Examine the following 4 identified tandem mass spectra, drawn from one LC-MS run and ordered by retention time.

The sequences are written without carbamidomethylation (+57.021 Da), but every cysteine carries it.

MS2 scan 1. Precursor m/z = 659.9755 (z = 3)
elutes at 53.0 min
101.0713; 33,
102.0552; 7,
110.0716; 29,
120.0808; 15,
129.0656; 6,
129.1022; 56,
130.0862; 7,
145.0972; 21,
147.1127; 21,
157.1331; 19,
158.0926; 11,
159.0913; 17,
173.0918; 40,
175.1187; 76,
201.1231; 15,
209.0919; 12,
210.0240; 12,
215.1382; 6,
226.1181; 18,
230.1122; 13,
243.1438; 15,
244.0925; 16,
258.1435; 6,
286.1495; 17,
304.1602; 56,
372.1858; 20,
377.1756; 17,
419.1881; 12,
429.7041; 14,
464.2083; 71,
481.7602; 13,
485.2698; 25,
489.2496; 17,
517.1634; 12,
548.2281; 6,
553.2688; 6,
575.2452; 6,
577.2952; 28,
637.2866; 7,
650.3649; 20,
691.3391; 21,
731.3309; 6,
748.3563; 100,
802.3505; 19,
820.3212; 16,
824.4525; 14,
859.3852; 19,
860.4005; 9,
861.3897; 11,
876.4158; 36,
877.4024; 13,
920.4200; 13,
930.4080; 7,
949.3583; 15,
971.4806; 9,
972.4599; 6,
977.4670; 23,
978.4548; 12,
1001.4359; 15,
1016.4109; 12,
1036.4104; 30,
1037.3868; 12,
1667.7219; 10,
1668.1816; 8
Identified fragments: 101.0713 is Imm-Q | 102.0552 is Imm-E | 145.0972 is int(AT-CO) | 158.0926 is y1-NH3 | 173.0918 is int(AT) | 175.1187 is y1 | 201.1231 is int(IS) | 226.1181 is b2-NH3 | 230.1122 is int(TQ) | 243.1438 is b2 | 244.0925 is int(DQ) | 258.1435 is int(KE) | 372.1858 is b3 | 377.1756 is y3 | 429.7041 is y8-H2O 2+ | 464.2083 is y4 | 485.2698 is b4 | 577.2952 is y5 | 637.2866 is y12-H2O 2+ | 691.3391 is y6 | 731.3309 is y7-NH3 | 748.3563 is y7 | 802.3505 is b7 | 859.3852 is y8-NH3 | 876.4158 is y8 | 930.4080 is b8 | 977.4670 is y9 | 1001.4359 is b9
Top hit: NKEIN[+0.9840]SDQATQGNISSDR [95%]

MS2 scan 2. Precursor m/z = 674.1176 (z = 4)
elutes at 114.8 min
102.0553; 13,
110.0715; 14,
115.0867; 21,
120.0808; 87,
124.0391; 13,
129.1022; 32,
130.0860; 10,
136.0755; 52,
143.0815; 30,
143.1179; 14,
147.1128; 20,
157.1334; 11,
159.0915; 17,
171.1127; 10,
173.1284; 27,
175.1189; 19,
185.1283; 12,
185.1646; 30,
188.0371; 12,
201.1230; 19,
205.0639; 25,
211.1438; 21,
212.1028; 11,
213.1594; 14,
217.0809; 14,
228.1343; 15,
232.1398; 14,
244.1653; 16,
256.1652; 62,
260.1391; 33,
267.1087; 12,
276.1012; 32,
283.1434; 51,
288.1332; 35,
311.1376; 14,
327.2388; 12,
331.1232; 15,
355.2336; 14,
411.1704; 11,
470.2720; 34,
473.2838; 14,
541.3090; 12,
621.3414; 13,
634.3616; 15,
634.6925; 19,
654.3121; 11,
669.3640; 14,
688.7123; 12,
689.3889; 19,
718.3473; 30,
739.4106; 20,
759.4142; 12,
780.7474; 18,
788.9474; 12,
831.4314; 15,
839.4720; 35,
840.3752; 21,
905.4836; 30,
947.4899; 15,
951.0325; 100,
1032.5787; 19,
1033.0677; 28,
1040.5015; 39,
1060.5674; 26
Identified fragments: 102.0553 is Imm-E | 110.0715 is Imm-H | 115.0867 is a2 | 129.1022 is y1-H2O | 130.0860 is y1-NH3 | 136.0755 is Imm-Y | 143.0815 is b2 | 147.1128 is y1 | 228.1343 is int(VAG) | 244.1653 is y2 | 256.1652 is b3 | 276.1012 is int(AGM[+15.9949]) | 327.2388 is a4 | 355.2336 is b4 | 621.3414 is y11 2+ | 634.3616 is y17 3+ | 634.6925 is y17 3+ M+1 | 688.7123 is y18 3+ | 739.4106 is y13 2+ | 788.9474 is y14 2+ | 951.0325 is y17 2+
Top hit: AALVAGM[+15.9949]YPNLVHVDRENLVLTGPK [90%]

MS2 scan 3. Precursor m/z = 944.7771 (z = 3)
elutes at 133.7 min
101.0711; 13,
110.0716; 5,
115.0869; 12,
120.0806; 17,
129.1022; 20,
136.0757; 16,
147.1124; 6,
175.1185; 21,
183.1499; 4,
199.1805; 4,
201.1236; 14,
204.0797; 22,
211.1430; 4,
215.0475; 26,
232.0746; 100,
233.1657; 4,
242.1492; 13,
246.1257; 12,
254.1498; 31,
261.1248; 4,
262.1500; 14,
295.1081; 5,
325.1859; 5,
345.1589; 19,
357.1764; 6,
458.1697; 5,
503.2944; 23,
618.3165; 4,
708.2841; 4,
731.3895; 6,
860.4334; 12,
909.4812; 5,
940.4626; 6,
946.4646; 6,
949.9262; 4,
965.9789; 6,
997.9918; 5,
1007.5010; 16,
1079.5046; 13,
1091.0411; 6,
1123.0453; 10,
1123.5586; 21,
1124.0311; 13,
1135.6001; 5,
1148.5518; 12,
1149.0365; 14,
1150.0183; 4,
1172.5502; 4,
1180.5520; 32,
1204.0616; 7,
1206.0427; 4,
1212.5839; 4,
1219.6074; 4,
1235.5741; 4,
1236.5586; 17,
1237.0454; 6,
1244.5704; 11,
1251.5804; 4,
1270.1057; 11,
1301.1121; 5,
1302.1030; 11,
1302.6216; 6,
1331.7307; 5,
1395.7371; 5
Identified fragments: 101.0711 is Imm-Q | 120.0806 is Imm-F | 136.0757 is Imm-Y | 175.1185 is y1 | 201.1236 is int(LS) | 204.0797 is a2 | 232.0746 is b2 | 242.1492 is int(LQ) | 261.1248 is int(IM[+15.9949]) | 262.1500 is y2 | 345.1589 is b3 | 357.1764 is int(LQD) | 503.2944 is y4 | 618.3165 is y5 | 860.4334 is y7 | 997.9918 is y16 2+ | 1007.5010 is y8 | 1091.0411 is y18-CH4SO 2+ | 1123.0453 is y18 2+ | 1135.6001 is y9 | 1148.5518 is y19-CH4SO 2+ | 1180.5520 is y19 2+ | 1212.5839 is y20-CH4SO 2+ | 1235.5741 is y20-H2O 2+ | 1244.5704 is y20 2+ | 1301.1121 is y21 2+ | 1331.7307 is y11-CH4SO | 1395.7371 is y11
Top hit: ACLQDSYDNLQEIM[+15.9949]KFEIDQLSR [99%]

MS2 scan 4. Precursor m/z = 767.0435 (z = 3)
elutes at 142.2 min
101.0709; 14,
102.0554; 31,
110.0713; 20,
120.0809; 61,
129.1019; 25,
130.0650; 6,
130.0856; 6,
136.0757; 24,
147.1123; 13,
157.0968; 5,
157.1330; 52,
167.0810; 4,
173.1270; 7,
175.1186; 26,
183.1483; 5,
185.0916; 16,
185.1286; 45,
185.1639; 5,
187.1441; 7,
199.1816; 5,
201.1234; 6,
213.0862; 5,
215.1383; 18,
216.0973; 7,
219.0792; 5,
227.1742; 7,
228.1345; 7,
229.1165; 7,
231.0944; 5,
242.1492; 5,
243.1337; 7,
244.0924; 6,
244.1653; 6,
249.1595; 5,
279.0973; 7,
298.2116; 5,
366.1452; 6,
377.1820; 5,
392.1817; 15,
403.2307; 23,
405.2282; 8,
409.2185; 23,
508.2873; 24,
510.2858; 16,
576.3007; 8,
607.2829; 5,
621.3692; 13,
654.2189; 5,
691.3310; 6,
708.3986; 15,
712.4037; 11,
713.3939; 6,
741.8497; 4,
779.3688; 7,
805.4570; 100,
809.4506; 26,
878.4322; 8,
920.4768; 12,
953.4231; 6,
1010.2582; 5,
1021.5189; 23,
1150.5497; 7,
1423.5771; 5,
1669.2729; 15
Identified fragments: 102.0554 is Imm-E | 120.0809 is Imm-F | 136.0757 is Imm-Y | 157.0968 is int(PS-CO) | 157.1330 is a2 | 167.0810 is int(PS-H2O) | 173.1270 is int(SL-CO) | 175.1186 is y1 | 185.0916 is int(PS) | 185.1286 is b2 | 199.1816 is int(LL-CO) | 201.1234 is int(SL) | 213.0862 is int(DP) | 216.0973 is int(NT) | 227.1742 is int(LL) | 229.1165 is int(LD) | 244.0924 is int(EN) | 279.0973 is int(DY) | 298.2116 is b3 | 392.1817 is int(LDY) | 403.2307 is y7 2+ | 409.2185 is y3 | 508.2873 is y4 | 576.3007 is b5 | 621.3692 is y5 | 708.3986 is y6 | 805.4570 is y7 | 920.4768 is y8 | 1021.5189 is y9
Top hit: ALLDYLDENTETDPSLVFSR with an M+1 precursor [90%]

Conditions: Taxonomy: Homo sapiens. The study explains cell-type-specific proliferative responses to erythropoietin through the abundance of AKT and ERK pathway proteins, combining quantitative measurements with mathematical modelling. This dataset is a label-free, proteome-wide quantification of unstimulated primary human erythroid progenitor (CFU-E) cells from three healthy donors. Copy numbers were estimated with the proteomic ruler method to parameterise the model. Experimental condition: strain: primary erythroid progenitor (CFU-E) cells; material: whole cell lysate; clinical group: healthy donor; treatment: unstimulated, growth factor deprived; method: label-free LC-MS/MS, Q Exactive. Protease used: trypsin. Precursor fragmentation: HCD.